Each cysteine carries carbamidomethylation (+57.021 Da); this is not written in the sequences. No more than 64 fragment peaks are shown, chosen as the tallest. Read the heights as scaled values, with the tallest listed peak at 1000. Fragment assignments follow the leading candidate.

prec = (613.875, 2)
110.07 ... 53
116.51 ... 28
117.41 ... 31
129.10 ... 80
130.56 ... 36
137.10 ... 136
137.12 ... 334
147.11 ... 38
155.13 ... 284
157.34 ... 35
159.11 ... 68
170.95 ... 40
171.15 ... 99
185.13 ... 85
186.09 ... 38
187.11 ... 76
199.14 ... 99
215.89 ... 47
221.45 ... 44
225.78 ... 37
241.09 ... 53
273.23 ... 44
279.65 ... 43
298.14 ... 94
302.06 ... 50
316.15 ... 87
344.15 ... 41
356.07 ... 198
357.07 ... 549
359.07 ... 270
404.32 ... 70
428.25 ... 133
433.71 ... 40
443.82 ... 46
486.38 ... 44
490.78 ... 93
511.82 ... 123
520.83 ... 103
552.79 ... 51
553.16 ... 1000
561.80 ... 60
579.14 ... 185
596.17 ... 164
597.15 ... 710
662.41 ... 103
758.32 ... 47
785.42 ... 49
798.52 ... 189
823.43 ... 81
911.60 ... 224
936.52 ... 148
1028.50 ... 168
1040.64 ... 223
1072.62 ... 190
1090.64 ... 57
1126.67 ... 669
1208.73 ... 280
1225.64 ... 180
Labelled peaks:
137.12	y(1)-H2O
155.13	y(1)
159.11	a(2)
187.11	b(2)
273.23	y(2)-H2O
298.14	b(3)-H2O
316.15	b(3)
404.32	y(3)
511.82	y(8)-H2O 2+
520.83	y(8) 2+
662.41	y(5)
798.52	y(6)
823.43	b(7)
911.60	y(7)
936.52	b(8)
1040.64	y(8)
1072.62	b(9)
Best candidate: VSELK(+8)EELK(+8)K(+8) (confidence 0.99)
Modified residues: a heavy SILAC label on K5, a heavy SILAC label on K9 and a heavy SILAC label on K10; Matched intensity: 29%; From protein: Heterogeneous nuclear ribonucleoprotein U (HNRNPU, Q00839); Protein positions: 13-22; Taxon: Homo sapiens

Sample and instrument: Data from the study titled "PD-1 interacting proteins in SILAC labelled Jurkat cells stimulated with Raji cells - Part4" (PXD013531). The sample analysed here came from Homo sapiens. Jurkat-PD-1-OST cells mixed with SILAC heavy (Lys8/Arg10) Raji cells plus SEE, lysed in n-dodecyl-β-maltoside, Strep-Tactin affinity purification, trypsin digestion; Orbitrap Fusion Lumos HCD data-dependent acquisition. The sample: strain: Jurkat T cells with heavy-labelled Raji B cells; material: PD-1-OST affinity-purified complexes from cell lysate; extract: Strep-Tactin affinity purification. The enzyme used for digestion was trypsin. Acquired on Orbitrap Fusion Lumos. These are deconvoluted peaks, so an ion of higher charge, the precursor included, can appear at its 1+ m/z.